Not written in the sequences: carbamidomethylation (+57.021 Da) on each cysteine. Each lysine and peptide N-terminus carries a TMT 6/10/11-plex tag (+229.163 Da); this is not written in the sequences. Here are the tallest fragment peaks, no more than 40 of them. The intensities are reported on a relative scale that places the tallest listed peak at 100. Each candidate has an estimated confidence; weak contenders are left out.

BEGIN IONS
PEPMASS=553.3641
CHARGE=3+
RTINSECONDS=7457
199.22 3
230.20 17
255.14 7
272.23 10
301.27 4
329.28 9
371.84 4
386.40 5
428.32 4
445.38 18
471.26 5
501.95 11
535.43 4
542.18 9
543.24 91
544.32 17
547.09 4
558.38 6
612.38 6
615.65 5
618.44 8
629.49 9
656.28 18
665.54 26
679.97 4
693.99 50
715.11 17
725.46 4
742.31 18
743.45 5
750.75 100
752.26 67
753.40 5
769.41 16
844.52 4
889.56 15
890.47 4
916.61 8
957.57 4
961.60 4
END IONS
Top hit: VVDLLFIKPR - 0.99
Mods: only the fixed ones; Molecular formula: C74[13C]8H138N16[15N]2O17; Error: +0.5 ppm; Bonds covered: 8 of 9; Residues the ladder does not order: P9-R10
Peak assignments:
255.14  y_2-NH3
272.23  y_2
301.27  a_1
329.28  b_1
371.84  y_4 2+
428.32  b_2
445.38  y_5 2+
501.95  y_6 2+
543.24  b_3
544.32  b_3 M+1
558.38  y_7 2+
612.38  y_3-NH3
629.49  y_3
656.28  b_4
665.54  y_9 2+
693.99  b_8 2+
725.46  y_4-NH3
742.31  y_4 or b_9 2+
769.41  b_5
889.56  y_5
890.47  y_5 M+1
916.61  b_6

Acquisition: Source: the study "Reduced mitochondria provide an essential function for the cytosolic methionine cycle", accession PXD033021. This sample is of Paratrimastix pyriformis origin. Sample conditions: material: cells; tmt channels: differential centrifugation subcellular fractions (LOPIT). Digestion of the proteins employed trypsin. Acquisition details: instrument Orbitrap Fusion, fragmentation CID. Low-resolution MS/MS; allow 0.5 m/z on fragment masses.